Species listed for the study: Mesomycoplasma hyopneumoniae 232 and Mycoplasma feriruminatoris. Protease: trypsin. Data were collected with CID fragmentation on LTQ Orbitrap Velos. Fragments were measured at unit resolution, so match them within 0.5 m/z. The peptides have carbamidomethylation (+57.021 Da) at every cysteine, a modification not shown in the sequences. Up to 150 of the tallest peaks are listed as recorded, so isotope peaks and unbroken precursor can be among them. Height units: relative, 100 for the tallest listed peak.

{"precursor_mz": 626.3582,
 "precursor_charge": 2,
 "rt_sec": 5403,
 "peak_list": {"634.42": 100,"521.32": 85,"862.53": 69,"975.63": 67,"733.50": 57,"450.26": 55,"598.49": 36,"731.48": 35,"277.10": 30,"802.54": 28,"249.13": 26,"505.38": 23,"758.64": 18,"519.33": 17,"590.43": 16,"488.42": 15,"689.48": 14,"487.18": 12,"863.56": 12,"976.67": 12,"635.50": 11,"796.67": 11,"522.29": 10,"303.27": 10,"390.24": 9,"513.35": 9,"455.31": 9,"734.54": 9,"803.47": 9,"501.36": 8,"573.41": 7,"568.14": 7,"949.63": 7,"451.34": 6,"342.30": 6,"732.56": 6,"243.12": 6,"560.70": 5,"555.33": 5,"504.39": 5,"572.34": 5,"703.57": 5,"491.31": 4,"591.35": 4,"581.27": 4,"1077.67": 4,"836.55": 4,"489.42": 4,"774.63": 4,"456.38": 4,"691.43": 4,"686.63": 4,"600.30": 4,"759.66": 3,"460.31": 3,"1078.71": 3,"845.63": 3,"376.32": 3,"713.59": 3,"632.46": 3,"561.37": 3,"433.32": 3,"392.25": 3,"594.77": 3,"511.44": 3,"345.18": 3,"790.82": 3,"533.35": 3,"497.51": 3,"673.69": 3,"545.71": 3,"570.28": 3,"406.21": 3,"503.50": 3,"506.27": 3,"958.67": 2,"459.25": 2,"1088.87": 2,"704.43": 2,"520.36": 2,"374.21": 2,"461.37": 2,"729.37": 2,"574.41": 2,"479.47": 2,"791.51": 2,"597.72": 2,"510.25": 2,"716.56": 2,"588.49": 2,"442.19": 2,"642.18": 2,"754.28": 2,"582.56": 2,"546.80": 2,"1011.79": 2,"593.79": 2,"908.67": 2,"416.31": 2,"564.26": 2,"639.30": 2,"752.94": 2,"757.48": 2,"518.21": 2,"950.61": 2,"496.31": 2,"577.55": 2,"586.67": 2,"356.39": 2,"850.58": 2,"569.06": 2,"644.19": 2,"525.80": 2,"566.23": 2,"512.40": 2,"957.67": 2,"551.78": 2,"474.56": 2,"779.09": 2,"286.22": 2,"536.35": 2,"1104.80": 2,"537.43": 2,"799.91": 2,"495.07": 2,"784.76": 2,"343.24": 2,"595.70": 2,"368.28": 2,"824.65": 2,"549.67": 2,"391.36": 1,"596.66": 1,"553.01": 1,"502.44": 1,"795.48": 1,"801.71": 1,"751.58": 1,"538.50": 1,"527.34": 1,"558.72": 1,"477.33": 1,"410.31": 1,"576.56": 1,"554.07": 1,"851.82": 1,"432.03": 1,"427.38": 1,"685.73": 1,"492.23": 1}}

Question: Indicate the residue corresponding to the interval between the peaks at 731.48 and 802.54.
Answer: The spacing comes out at 71.06. That corresponds to alanine (A), residue mass 71.04.

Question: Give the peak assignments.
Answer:
  303.27 y2
  450.26 y3
  521.32 y4
  634.42 y5
  733.50 y6
  862.53 y7
  975.63 y8
  488.42 y8++
  277.10 b2
  390.24 b3
  519.33 b4
  731.48 b6
  802.54 b7
  949.63 b8
  1077.67 b9
  501.36 b4-H2O
  600.30 b5-H2O
  249.13 a2
  491.31 a4
  590.43 a5
  391.36 b3 M+1
  451.34 y3 M+1
  502.44 b4-H2O M+1
  520.36 b4 M+1
  522.29 y4 M+1
  635.50 y5 M+1
  732.56 b6 M+1
  734.54 y6 M+1
  803.47 b7 M+1
  863.56 y7 M+1
  950.61 b8 M+1
  976.67 y8 M+1
  1078.71 b9 M+1

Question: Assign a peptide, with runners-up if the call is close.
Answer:
1. YLIEVIAFQR (0.99)

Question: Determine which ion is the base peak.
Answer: The peak at m/z 634.42 comes from y5, that is, the last 5 residues (IAFQR), charge 1+.